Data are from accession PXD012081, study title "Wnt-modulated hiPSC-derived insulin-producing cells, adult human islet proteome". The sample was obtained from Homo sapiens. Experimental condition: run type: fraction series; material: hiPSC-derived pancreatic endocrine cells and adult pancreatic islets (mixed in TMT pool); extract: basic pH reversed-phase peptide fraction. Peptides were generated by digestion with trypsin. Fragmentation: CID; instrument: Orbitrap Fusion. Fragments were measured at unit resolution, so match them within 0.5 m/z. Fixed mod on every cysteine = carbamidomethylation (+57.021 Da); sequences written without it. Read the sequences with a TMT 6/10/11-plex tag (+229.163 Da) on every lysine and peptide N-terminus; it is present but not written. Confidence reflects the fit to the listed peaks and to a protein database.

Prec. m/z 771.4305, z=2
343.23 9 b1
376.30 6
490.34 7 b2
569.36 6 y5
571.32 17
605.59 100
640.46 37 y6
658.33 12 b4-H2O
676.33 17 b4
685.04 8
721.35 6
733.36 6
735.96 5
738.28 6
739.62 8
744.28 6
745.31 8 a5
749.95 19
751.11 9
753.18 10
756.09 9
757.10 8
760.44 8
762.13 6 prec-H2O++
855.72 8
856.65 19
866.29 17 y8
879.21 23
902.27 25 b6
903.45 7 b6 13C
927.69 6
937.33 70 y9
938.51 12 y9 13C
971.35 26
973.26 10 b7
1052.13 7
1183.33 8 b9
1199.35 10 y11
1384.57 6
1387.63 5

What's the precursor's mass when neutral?
1540.846 Da, where the mass equals 2 times (m/z − 1.00728).

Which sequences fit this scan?
LFDAPEAPLPSR (confident, 99%)

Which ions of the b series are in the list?
b1, b2, b4, b6, b7 and b9.

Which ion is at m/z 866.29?
m/z 866.29 is due to y8, that is, the last 8 residues (PEAPLPSR), charge 1+.

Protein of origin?
Serine/threonine-protein kinase mTOR (MTOR, P42345), residues 1121 to 1132.

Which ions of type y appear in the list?
y5, y6, y8, y9 and y11.